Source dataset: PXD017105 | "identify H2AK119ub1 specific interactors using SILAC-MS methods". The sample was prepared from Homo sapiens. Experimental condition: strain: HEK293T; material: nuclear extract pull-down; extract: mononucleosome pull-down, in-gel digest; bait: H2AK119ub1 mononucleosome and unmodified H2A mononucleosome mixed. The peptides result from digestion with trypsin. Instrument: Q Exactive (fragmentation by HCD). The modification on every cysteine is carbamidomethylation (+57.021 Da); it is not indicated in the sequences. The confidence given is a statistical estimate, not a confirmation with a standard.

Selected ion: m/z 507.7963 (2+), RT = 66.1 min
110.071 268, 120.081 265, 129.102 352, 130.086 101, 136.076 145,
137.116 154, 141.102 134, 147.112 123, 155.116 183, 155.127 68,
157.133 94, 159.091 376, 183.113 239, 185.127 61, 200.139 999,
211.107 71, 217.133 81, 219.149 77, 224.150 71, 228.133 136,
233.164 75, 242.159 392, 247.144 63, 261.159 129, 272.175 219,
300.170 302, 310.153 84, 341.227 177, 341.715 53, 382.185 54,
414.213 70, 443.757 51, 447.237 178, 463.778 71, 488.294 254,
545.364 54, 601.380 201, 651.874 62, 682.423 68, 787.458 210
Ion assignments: 155.13 y1 +K[+8.0142], 242.16 y2 +S, 341.23 y3 +V, 488.29 y4 +F, 601.38 y5 +I, 787.46 y6 +W, 228.13 b2 +NL, 414.21 b3 +W, 137.12 y1-H2O, 224.15 y2-H2O, 211.11 b2-NH3, 200.14 a2, 219.15 int(FV-CO), 233.16 int(IF-CO), 247.14 int(FV), 261.16 int(IF), 272.18 int(LW-CO), 300.17 int(LW), 447.24 int(WIF), 120.08 Imm-F, 159.09 Imm-W
Plausible peptides: {"NLWIFVSK[+8.0142]": 0.99}
Modified residues: a heavy SILAC label on K8; Monoisotopic mass: 1013.5790 Da; Precursor error: -0.9 ppm; Bonds covered: 6 of 7; Order taken from the database: N1-L2